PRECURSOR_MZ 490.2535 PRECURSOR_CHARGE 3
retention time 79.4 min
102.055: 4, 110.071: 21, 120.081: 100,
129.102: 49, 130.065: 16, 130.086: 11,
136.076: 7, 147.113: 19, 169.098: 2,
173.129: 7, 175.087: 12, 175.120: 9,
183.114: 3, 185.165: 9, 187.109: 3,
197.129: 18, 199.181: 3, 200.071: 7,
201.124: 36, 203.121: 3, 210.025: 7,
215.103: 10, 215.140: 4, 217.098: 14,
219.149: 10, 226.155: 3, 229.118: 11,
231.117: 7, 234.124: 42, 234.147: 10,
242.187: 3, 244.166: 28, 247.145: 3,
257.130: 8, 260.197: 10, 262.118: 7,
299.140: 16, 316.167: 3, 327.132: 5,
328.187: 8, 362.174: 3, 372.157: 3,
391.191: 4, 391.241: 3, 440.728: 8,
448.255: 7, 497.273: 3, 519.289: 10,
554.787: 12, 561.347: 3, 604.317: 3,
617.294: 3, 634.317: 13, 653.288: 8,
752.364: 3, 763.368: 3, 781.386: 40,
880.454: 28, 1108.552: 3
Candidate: NFVDIVFDRESK
Certainty: 0.99
Lower-ranked matches: none
Monoisotopic mass: 1467.7358 Da; Precursor error: +2.0 ppm; Bonds covered: 9 of 11; Source protein: Myosin-A (O00934); Position in protein: 498-509; Neutral mass: 1467.739 Da
Labelled peaks: 102.055 (immonium E), 120.081 (immonium F), 129.102 (y1-H2O), 130.086 (y1-NH3), 147.113 (y1), 187.109 (int VD-CO), 201.124 (int DI-CO), 215.103 (int VD), 219.149 (int FV-CO), 229.118 (int DI), 234.124 (a2), 234.147 (y2), 247.145 (int FV), 262.118 (b2), 328.187 (int VDI), 362.174 (int FVD), 440.728 (y7 2+), 497.273 (y8 2+), 519.289 (y4), 554.787 (y9 2+), 604.317 (y10 2+), 617.294 (y5-NH3), 634.317 (y5), 763.368 (y6-H2O), 781.386 (y6), 880.454 (y7)

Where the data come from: This sample is of Toxoplasma gondii RH origin. Sample conditions: strain: RH; material: tachyzoites (purified from human foreskin fibroblasts); treatment: biotin 160 µM; time: 18 h; medium: D10 medium on human foreskin fibroblasts; extract: streptavidin pull-down of biotinylated proteins, on-bead trypsin digest. The digestion used trypsin. Analysis was carried out on Q Exactive.